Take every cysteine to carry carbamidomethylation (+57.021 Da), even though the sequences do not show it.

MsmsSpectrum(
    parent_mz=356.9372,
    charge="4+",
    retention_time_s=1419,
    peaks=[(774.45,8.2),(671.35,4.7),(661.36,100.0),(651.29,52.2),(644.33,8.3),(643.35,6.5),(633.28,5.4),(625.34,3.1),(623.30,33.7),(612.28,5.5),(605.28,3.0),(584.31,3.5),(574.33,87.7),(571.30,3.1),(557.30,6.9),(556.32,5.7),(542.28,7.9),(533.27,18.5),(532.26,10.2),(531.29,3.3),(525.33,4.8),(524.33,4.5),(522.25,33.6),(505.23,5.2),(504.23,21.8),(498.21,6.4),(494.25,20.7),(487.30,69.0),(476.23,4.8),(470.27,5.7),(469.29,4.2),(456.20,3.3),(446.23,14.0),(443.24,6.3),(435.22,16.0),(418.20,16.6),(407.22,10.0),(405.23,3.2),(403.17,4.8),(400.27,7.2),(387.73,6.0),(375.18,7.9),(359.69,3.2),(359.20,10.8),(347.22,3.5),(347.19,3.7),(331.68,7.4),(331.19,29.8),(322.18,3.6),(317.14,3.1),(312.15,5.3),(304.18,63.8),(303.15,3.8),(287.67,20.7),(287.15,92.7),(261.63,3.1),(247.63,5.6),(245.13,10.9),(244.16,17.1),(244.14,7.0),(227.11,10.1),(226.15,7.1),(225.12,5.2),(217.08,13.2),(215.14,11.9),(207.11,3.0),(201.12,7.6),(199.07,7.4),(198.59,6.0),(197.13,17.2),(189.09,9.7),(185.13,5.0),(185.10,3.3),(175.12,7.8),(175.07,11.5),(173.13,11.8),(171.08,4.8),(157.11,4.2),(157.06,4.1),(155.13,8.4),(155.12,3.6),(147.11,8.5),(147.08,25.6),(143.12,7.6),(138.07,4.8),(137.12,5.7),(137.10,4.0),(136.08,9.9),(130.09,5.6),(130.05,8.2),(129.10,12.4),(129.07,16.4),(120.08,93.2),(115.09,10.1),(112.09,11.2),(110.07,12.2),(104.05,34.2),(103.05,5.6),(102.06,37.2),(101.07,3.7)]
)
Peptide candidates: {"FRMSELSSSRPK": "almost certain"}
PTMs: none | Mass error: -3.1 ppm | Protein: Helicase-like transcription factor (HLTF, Q14527) | Location: 375-386 | Species: Homo sapiens | Neutral mass: 1423.720 Da | Stretches of unproven order: F1-R2
Annotation:
mz,ion
102.06,E immonium
104.05,M immonium
112.09,R-NH3 immonium
120.08,F immonium
129.10,y(1)-H2O
130.09,y(1)-NH3
147.08,internal SS-CO
147.11,y(1)
157.06,internal SS-H2O
173.13,internal LS-CO
175.07,internal SS
189.09,internal SE-CO
199.07,internal SE-H2O
201.12,internal LS
217.08,internal SE
226.15,y(2)-H2O
244.14,internal SR
244.16,y(2)
261.63,b(4)++
287.15,b(2)-NH3
287.67,y(5)++
304.18,b(2)
317.14,b(5)-H2O++
322.18,y(6)-H2O++
331.19,y(6)++
375.18,internal RMS
387.73,y(7)++
400.27,y(3)
407.22,a(3)
418.20,internal SSSR
435.22,b(3)
443.24,y(8)-H2O++
469.29,y(4)-H2O
470.27,y(4)-NH3
487.30,y(4)
494.25,a(4)
522.25,b(4)
556.32,y(5)-H2O
557.30,y(5)-NH3
574.33,y(5)
623.30,a(5)
633.28,b(5)-H2O
643.35,y(6)-H2O
644.33,y(6)-NH3
651.29,b(5)
661.36,y(6)
774.45,y(7)

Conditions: Organism: Homo sapiens. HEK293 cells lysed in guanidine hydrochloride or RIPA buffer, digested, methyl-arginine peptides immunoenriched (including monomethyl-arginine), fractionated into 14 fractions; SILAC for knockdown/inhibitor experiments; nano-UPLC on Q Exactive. The sample: strain: HEK293; material: cells; extract: total proteome; method: SILAC labelling; fraction: 03. Protease for the digest: trypsin. Note that fragmentation was by HCD.